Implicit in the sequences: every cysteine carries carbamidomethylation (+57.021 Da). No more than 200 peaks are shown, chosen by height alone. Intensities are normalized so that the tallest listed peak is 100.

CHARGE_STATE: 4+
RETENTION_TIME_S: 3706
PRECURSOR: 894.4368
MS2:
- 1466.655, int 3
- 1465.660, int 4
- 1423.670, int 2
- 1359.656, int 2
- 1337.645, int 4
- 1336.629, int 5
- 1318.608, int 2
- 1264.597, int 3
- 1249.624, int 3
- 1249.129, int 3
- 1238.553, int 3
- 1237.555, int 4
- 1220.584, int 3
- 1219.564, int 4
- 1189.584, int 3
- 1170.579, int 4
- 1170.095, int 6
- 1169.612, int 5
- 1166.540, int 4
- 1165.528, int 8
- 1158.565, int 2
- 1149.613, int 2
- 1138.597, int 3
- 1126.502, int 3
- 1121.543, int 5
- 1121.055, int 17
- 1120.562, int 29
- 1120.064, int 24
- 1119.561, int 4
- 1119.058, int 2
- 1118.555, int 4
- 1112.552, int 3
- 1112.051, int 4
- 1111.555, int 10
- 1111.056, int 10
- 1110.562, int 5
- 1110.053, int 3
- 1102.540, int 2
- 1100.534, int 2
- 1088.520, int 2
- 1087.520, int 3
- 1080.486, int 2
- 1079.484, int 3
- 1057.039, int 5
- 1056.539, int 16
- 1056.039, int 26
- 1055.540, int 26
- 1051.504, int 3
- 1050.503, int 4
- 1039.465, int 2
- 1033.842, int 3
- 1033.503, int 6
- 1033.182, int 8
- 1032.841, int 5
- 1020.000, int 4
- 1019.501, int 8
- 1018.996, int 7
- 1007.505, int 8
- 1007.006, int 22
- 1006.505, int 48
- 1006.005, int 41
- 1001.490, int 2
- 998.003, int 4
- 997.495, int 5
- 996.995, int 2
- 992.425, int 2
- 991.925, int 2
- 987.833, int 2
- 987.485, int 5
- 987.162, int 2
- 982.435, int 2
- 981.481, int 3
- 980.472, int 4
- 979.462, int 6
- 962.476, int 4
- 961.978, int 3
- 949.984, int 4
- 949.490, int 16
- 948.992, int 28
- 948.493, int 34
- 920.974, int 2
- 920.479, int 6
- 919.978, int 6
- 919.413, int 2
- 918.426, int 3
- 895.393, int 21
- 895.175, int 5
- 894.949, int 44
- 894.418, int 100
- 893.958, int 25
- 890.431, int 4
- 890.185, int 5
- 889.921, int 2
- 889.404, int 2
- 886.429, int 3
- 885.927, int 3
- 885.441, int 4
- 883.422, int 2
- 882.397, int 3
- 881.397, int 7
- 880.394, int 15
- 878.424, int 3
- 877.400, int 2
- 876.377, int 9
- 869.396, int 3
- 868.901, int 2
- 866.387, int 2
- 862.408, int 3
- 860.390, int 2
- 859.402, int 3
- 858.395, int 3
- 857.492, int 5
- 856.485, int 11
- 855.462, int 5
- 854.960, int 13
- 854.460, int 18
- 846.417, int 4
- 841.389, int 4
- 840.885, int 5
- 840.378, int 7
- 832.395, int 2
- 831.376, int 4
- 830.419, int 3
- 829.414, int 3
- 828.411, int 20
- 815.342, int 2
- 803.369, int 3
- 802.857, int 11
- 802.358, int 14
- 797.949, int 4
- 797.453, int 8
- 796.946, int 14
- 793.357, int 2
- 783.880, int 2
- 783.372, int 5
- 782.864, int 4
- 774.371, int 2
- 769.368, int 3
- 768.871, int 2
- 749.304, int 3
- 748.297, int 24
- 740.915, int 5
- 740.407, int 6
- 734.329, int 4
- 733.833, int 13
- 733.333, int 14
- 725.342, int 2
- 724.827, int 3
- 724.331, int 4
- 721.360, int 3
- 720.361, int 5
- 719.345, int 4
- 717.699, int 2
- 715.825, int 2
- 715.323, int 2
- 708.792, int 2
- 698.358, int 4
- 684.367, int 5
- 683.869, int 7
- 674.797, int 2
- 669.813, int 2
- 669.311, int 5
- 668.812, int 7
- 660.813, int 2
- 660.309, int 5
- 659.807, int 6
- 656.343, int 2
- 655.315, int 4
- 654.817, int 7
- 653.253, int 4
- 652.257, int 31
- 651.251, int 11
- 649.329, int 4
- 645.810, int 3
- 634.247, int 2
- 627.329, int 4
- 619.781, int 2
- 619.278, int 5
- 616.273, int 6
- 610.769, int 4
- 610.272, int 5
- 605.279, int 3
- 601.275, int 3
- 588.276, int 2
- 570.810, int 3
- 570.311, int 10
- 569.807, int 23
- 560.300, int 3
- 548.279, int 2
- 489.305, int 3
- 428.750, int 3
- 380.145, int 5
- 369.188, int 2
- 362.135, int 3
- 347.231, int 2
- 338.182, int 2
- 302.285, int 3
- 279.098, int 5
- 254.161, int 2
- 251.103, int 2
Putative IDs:
  YDTVHGKYDGTVEVDGMDLILDGQRVPTSHTR	secure, 99%
Modified residues: none; Calculated mass: 3573.7158 Da; Share of listed intensity explained: 52%; Bond coverage: 19 of 31; Taxon: Ectocarpus siliculosus
Interpreted peaks:
251.103  a2
279.098  b2
338.182  int. TVH
362.135  b3-H2O
380.145  b3
569.807  y10^2
570.311  y10^2 M+1
570.810  y10^2 M+2
588.276  a5
610.272  b11-H2O^2
610.769  b11-H2O^2 M+1
616.273  b5
619.278  b11^2
619.781  b11^2 M+1
627.329  y11^2
659.807  b12-H2O^2
660.309  b12-H2O^2 M+1
660.813  b12-H2O^2 M+2
668.812  b12^2
669.311  b12^2 M+1
669.813  b12^2 M+2
683.869  y12^2
684.367  y12^2 M+1
698.358  y6
724.331  b13-H2O^2
724.827  b13-H2O^2 M+1
733.333  b13^2
733.833  b13^2 M+1
734.329  b13^2 M+2
740.407  y13^2
740.915  y13^2 M+1
782.864  b14^2
783.372  b7-H2O
796.946  y14^2
797.453  y14^2 M+1
797.949  y14^2 M+2
831.376  b15-H2O^2
840.378  b15^2
840.885  b15^2 M+1
841.389  b15^2 M+2
854.460  y15^2
854.960  y15^2 M+1
855.462  y15^2 M+2
860.390  b16-NH3^2
868.901  b16^2
869.396  b16^2 M+1
890.185  precursor-NH3^4
890.431  precursor-NH3^4 M+1
919.978  y16^2
920.479  y16^2 M+1
920.974  y16^2 M+2
948.493  y17^2
948.992  y17^2 M+1
949.490  y17^2 M+2
949.984  y17^2 M+3
987.162  y27^3
991.925  b18^2
992.425  b18^2 M+1
996.995  y18-H2O^2
997.495  y18-NH3^2
998.003  y18-NH3^2 M+1
1006.005  y18^2
1006.505  y18^2 M+1
1007.006  y18^2 M+2
1007.505  y18^2 M+3
1032.841  y28^3
1033.182  y28^3 M+1
1039.465  b19-H2O^2
1055.540  y19^2
1056.039  y19^2 M+1
1056.539  y19^2 M+2
1057.039  y19^2 M+3
1079.484  b9
1080.486  b9 M+1
1100.534  b30^3
1111.056  y20-H2O^2
1111.555  y20-H2O^2 M+1
1112.051  y20-H2O^2 M+2
1112.552  y20-H2O^2 M+3
1120.064  y20^2
1120.562  y20^2 M+1
1121.055  y20^2 M+2
1138.597  y10
1237.555  b11
1238.553  b11 M+1
1318.608  b12-H2O
1336.629  b12
1465.660  b13
1466.655  b13 M+1

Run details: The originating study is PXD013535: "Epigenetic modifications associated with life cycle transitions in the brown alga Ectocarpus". Species: Ectocarpus siliculosus. Sample details: strain: Ec32; material: histones from isolated nuclei; extract: acid-extracted histones, SDS-PAGE gel band, protease digest. The protease used was trypsin. These are HCD spectra acquired on Q Exactive HF-X.